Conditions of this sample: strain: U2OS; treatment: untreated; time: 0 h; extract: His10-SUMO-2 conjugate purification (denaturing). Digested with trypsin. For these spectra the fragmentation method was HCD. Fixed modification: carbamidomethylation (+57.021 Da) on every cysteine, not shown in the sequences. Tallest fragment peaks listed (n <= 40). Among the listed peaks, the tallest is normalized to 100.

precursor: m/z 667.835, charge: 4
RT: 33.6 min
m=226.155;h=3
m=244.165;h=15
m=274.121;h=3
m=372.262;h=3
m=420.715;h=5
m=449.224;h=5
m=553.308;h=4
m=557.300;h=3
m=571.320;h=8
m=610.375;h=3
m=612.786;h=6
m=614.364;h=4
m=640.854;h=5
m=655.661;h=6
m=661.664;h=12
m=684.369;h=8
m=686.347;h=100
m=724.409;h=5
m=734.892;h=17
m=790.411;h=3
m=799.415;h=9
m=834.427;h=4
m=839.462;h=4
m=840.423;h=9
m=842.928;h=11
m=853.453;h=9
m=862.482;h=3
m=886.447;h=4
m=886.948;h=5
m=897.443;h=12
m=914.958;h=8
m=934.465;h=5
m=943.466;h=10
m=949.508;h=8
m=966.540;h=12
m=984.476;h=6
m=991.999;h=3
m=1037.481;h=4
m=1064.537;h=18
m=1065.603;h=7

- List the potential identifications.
  ERLTADPGGSSETSSQVLENHTKPK
P(correct): 99%
Other candidates: none close

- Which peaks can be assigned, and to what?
  - y2-H2O, 226.155
- y2, 244.165
- y3, 372.262
- b8++, 420.715
- b9++, 449.224
- b5-H2O, 553.308
- b5, 571.320
- y11++, 640.854
- y19+++, 661.664
- y12++, 684.369
- b6, 686.347
- y6, 724.409
- y13++, 734.892
- y14-H2O++, 790.411
- y14++, 799.415
- b8, 840.423
- y15++, 842.928
- y7, 853.453
- y16++, 886.447
- y16++ iso1, 886.948
- b9, 897.443
- y17++, 914.958
- y18-H2O++, 934.465
- y18++, 943.466
- y8-NH3, 949.508
- y8, 966.540
- b10, 984.476
- y19++, 991.999
- y9, 1065.603

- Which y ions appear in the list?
  y2, y3, y6, y7, y8, y9, y11, y12, y13, y14, y15, y16, y17, y18 and y19.

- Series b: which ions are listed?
  b5, b6, b8, b9 and b10.

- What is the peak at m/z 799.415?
  m/z 799.415 is labelled y14++, which refers to the last 14 residues (ETSSQVLENHTKPK), charge 2+.

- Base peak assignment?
  m/z 686.347 = b6; the first 6 residues (ERLTAD), charge 1+.